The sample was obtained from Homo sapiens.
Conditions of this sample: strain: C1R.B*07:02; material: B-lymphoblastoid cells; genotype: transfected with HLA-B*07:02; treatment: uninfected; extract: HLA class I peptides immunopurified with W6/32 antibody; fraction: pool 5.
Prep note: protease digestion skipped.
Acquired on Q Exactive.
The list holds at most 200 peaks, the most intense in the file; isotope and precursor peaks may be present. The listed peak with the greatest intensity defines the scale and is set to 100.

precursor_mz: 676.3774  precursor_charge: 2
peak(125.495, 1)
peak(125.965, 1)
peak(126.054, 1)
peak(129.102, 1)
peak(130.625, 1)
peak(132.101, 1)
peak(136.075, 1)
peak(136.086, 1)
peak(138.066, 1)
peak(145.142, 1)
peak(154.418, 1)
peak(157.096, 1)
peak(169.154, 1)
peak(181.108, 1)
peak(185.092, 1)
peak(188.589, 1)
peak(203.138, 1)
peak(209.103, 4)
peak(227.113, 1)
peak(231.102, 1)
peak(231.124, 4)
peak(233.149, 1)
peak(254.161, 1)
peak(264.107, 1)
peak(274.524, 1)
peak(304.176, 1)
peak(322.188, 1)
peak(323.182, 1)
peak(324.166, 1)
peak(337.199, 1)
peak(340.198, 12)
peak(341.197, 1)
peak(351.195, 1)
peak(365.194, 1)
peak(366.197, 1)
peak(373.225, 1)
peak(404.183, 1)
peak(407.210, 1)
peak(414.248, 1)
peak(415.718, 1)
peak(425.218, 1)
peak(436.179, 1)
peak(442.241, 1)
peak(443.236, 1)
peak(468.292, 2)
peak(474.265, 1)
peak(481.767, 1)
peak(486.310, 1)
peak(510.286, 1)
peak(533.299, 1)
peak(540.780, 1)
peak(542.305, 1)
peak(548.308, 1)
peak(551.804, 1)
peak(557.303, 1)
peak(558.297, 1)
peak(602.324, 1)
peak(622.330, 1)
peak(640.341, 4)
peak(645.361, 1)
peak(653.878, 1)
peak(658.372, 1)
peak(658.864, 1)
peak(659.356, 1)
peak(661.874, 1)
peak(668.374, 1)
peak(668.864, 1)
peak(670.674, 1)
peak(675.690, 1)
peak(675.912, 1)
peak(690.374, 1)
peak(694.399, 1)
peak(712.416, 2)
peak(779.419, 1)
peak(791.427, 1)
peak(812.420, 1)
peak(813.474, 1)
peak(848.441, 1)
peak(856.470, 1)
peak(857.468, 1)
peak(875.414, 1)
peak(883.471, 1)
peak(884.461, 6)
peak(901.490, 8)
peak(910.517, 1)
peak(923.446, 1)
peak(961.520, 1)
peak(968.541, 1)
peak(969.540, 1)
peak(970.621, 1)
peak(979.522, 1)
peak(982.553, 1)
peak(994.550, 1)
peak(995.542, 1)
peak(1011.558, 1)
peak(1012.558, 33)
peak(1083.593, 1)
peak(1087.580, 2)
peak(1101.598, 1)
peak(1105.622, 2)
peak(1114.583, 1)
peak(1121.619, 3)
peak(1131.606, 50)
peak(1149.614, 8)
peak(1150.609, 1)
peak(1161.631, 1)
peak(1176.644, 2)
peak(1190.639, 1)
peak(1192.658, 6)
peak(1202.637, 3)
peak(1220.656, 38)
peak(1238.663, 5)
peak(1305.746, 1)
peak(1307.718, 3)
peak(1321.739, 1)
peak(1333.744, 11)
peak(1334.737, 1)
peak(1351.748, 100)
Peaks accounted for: 132.101 is y1 | 203.138 is y2 | 340.198 is y3 | 468.292 is y4 | 712.416 is y6 | 910.517 is y8 | 1011.558 is y9 | 185.092 is b2 | 442.241 is b4 | 640.341 is b6 | 884.461 is b8 | 1012.558 is b9 | 1149.614 is b10 | 1220.656 is b11 | 322.188 is y3-H2O | 323.182 is b3-H2O | 324.166 is b3-NH3 | 425.218 is b4-NH3 | 622.330 is b6-H2O | 994.550 is b9-H2O | 1131.606 is b10-H2O | 1202.637 is b11-H2O | 157.096 is a2 | 414.248 is a4 | 856.470 is a8 | 1121.619 is a10 | 1192.658 is a11 | 1351.748 is p | 181.108 is HA-CO internal | 209.103 is HA internal | 254.161 is PR internal | 337.199 is KHA internal | 373.225 is PFK internal | 857.468 is a8 M+1 | 1150.609 is b10 M+1
Call: SPRTPTPFKHAL 90%
PTMs: none | Share of listed intensity explained: 81% | Cleavages seen: 8 of 11 | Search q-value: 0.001 | Source protein: Transcriptional activator Myb (MYB, P10242) | Species: Homo sapiens | Measured neutral mass: 1350.740 Da